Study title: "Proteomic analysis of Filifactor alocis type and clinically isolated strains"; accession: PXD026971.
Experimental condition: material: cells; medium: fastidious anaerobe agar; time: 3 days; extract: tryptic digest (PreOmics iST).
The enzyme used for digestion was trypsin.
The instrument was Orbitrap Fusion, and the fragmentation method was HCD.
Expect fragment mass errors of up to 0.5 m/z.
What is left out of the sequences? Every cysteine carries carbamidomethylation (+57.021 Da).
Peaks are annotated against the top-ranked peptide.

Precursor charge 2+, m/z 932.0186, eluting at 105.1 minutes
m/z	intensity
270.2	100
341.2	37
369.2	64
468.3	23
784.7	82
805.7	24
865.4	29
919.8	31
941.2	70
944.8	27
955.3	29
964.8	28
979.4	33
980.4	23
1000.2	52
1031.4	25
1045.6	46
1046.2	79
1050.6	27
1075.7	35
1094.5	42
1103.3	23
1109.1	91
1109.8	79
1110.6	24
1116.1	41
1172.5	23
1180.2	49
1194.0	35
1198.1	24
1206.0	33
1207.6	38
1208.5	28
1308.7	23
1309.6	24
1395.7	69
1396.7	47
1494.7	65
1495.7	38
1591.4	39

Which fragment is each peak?
b3: 270.2
a4: 341.2
b4: 369.2
b5: 468.3
y7: 865.4
y8: 979.4
y8 iso1: 980.4
y9: 1094.5
y10: 1207.6
y10 iso1: 1208.5
y11: 1308.7
y12: 1395.7
y12 iso1: 1396.7
y13: 1494.7
y13 iso1: 1495.7

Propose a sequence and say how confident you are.
1. VGLVVSTLDNPFFVDLK: 0.99

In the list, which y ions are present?
y7, y8, y9, y10, y11, y12 and y13.

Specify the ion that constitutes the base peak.
m/z 270.2 = b3; the first 3 residues (VGL), charge 1+.

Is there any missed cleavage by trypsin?
None.

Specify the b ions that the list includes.
b3, b4 and b5.